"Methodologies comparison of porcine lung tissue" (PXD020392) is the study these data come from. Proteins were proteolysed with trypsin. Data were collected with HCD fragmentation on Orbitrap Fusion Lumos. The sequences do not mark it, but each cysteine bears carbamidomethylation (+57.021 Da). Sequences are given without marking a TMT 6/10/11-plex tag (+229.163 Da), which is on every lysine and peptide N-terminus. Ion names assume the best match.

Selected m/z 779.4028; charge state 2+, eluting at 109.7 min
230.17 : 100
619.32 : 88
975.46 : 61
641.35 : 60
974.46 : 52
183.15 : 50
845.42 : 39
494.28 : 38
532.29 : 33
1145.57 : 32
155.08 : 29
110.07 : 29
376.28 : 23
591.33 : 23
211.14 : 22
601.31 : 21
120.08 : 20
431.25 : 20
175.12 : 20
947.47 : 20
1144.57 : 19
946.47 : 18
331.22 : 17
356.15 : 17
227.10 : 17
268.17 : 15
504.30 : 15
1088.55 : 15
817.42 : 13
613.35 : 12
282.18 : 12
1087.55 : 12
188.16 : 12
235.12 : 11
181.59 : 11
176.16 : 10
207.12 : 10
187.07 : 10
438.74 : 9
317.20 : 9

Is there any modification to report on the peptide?
No, there is none to report.

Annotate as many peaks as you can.
230.17 [intact tag] | 619.32 [b4] | 975.46 [b7 isotope] | 974.46 [b7] | 845.42 [b6] | 532.29 [b3] | 591.33 [a4] | 601.31 [b4-H2O] | 431.25 [b2] | 947.47 [a7 isotope] | 1144.57 [b9] | 946.47 [a7] | 356.15 [internal PEE] | 268.17 [internal LGP] | 504.30 [a3] | 1088.55 [b8 isotope] | 817.42 [a6] | 282.18 [internal PLA] | 1087.55 [b8] | 187.07 [y2-NH3] | 317.20 [b1]

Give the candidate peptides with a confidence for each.
1. SNTSPEELGPLAN (99%)